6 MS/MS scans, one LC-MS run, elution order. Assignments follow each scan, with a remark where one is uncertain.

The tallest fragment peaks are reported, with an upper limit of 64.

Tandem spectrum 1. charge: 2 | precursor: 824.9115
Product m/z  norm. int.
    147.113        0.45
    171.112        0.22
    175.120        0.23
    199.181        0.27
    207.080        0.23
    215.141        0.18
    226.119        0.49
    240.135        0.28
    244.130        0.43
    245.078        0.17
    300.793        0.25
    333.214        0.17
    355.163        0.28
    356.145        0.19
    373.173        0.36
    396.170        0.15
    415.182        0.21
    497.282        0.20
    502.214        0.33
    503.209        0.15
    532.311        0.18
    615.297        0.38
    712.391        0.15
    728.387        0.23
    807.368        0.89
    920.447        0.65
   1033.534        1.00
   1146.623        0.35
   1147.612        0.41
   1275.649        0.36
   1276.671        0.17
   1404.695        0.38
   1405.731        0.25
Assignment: DKEEILIC(cam)DQASVK picked at isotope +1
Assignment confidence: fairly confident, 90%
Annotated peaks:
147.113: y1
226.119: b2-H2O
244.130: b2
333.214: y3
355.163: b3-H2O
356.145: b3-NH3
373.173: b3
502.214: b4
532.311: y5
615.297: b5
728.387: b6
807.368: y7
920.447: y8
1033.534: y9
1146.623: y10
1275.649: y11
1404.695: y12

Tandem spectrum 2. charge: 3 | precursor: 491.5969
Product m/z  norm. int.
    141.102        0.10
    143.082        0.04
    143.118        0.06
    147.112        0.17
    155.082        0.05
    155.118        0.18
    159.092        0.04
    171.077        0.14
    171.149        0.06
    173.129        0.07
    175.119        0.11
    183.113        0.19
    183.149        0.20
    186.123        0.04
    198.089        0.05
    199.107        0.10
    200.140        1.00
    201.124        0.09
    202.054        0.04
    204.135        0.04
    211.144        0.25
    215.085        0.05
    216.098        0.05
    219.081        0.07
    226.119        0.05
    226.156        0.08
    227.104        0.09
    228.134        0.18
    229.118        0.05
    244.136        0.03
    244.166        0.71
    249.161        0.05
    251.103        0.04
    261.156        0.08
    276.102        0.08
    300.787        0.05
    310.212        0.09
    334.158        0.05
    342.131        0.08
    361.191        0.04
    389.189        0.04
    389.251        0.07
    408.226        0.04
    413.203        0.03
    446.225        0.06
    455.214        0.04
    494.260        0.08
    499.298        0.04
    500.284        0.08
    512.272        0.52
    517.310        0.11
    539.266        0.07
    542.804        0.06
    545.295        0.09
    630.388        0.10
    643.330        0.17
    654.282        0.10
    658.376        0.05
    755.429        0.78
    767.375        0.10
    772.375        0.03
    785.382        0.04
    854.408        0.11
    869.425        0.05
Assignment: AM(ox)GLPEDLIQK(cam)GK
Assignment confidence: doubtful, 35%
Annotated peaks:
147.112: y1
155.082: b2-CH4SO
186.123: y2-H2O
204.135: y2
219.081: b2
276.102: b3
361.191: a4
389.189: b4
389.251: y3
499.298: y4-H2O
500.284: y4-NH3
517.310: y4
542.804: y9^2
630.388: y5

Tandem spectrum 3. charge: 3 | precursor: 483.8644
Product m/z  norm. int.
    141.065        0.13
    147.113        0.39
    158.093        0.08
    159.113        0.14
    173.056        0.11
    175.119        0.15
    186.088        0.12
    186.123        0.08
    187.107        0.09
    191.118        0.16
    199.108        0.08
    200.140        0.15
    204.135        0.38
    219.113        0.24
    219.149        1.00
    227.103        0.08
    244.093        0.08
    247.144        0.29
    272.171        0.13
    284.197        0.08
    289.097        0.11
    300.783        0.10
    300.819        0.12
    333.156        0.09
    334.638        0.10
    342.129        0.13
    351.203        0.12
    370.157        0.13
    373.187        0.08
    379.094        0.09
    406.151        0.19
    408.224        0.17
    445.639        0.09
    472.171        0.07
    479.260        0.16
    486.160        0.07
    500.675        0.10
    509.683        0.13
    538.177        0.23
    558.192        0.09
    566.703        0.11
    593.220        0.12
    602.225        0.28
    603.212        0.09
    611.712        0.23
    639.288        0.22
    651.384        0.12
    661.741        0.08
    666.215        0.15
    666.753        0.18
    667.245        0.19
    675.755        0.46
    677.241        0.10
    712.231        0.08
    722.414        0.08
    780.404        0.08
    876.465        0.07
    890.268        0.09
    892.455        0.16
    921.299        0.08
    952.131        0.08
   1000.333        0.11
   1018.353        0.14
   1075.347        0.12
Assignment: VFANPEDC(cam)AGFGK with a calcium ion in place of two protons (+37.947 Da); the site is not settled
Assignment confidence: fairly confident, 90%
Annotated peaks:
147.113: y1
158.093: internal AN-CO
186.088: internal AN
186.123: y2-H2O
187.107: y2-NH3
191.118: internal FA-CO
204.135: y2
219.113: internal FA
219.149: a2
247.144: b2
289.097: internal C(cam)AG
333.156: internal FAN
351.203: y3
379.094: internal NPE(ca)
408.224: y4
479.260: y5
500.675: y9-H2O^2
509.683: y9^2
558.192: y10-NH3^2
566.703: y10^2
593.220: y11-H2O^2
602.225: y11^2
639.288: y6
666.753: y12-H2O^2
667.245: y12-NH3^2
675.755: y12^2
921.299: y8
1000.333: y9-H2O
1018.353: y9

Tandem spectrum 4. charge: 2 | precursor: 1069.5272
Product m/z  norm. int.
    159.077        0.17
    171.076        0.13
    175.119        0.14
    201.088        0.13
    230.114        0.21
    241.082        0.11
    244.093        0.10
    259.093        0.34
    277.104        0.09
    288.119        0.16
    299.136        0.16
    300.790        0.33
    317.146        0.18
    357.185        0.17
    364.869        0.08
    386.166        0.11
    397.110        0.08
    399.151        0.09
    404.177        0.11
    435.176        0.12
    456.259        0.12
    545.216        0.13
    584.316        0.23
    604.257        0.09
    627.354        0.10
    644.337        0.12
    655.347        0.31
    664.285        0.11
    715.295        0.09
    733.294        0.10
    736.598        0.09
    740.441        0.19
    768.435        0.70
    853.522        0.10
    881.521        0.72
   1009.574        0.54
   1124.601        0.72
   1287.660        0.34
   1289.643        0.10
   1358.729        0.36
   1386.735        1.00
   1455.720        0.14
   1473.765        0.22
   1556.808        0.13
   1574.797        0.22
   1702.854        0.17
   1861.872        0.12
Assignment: RAEVQALLQDYVSTQSAEE picked at isotope +1
Assignment confidence: confident, 99%
Annotated peaks:
159.077: internal SA
201.088: internal AE
230.114: internal TQ
244.093: internal QD
259.093: y2-H2O
277.104: y2
288.119: internal SAE
299.136: internal STQ-H2O
317.146: internal STQ
357.185: b3
404.177: internal STQS
435.176: y4
456.259: b4
545.216: y5-H2O
584.316: b5
627.354: a6
644.337: b11^2
655.347: b6
664.285: y6
733.294: y7-H2O
740.441: a7
768.435: b7
853.522: a8
881.521: b8
1009.574: b9
1124.601: b10
1287.660: b11
1386.735: b12
1473.765: b13
1556.808: b14-H2O
1574.797: b14
1702.854: b15

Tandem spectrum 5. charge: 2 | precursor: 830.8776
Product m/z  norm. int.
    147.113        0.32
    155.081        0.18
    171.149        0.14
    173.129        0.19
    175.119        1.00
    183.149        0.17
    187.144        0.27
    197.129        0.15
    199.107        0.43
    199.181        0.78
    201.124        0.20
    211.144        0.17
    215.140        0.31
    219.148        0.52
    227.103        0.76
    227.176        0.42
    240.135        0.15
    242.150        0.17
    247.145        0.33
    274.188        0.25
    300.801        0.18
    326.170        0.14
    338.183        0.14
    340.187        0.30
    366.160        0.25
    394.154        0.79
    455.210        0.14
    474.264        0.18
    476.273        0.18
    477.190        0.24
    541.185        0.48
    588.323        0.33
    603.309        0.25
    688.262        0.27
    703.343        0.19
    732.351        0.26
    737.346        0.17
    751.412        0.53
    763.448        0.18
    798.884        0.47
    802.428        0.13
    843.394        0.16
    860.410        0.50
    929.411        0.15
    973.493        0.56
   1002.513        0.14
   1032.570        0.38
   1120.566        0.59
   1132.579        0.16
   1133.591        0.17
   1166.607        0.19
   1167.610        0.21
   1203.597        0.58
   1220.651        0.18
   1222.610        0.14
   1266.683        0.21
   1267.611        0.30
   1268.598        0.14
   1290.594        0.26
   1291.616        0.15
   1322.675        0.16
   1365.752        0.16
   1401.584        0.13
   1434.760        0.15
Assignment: C(pyrocam)LHM(ox)FLQEEAIDR
Assignment confidence: leaning, 70%
Annotated peaks:
175.119: y1
366.160: a3
394.154: b3
474.264: y4
477.190: b4-CH4SO
541.185: b4
603.309: y5
688.262: b5
732.351: y6
737.346: b6-CH4SO
843.394: y7-NH3
860.410: y7
929.411: b7
973.493: y8
1120.566: y9
1203.597: y10-CH4SO
1267.611: y10

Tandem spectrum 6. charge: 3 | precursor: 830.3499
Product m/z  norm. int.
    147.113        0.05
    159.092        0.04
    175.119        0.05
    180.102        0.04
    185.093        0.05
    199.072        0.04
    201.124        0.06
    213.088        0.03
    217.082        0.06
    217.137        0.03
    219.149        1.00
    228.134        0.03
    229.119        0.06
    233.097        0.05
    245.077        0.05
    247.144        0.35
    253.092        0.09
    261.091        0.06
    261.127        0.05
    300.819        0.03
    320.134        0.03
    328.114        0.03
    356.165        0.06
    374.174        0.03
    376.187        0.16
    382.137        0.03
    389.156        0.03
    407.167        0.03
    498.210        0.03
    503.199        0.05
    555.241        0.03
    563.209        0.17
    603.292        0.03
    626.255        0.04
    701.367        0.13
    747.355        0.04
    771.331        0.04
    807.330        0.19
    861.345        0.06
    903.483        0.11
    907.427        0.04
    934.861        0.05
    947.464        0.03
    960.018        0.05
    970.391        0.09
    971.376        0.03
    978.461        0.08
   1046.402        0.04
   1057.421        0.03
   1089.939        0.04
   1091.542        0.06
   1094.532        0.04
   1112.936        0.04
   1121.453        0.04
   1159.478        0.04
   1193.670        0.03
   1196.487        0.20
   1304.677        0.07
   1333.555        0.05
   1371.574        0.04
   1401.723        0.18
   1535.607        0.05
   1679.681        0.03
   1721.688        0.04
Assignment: FVEMLM(ox)WSDHPEYPFHDEY picked at isotope +1
Assignment confidence: fairly confident, 95%
Annotated peaks:
159.092: imm(W)
201.124: internal VE-CO
217.082: internal DE-CO
219.149: a2
229.119: internal VE
233.097: internal EM-CO
245.077: internal DE
247.144: b2
253.092: internal DH
261.091: internal EM
261.127: internal LM(ox)
356.165: internal EML-H2O
374.174: internal EML
376.187: b3
382.137: internal HDE
563.209: y4
626.255: internal PFHDE
807.330: y6
861.345: y13^2
934.861: y14^2
970.391: y7
1121.453: y17^2
1196.487: y9
1333.555: y10
1371.574: b11-H2O
1535.607: y12
1721.688: y13

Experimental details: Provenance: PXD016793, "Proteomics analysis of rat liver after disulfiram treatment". Species: Rattus norvegicus. Digestion was done with trypsin. The spectra come from Q Exactive, and fragmentation was by HCD.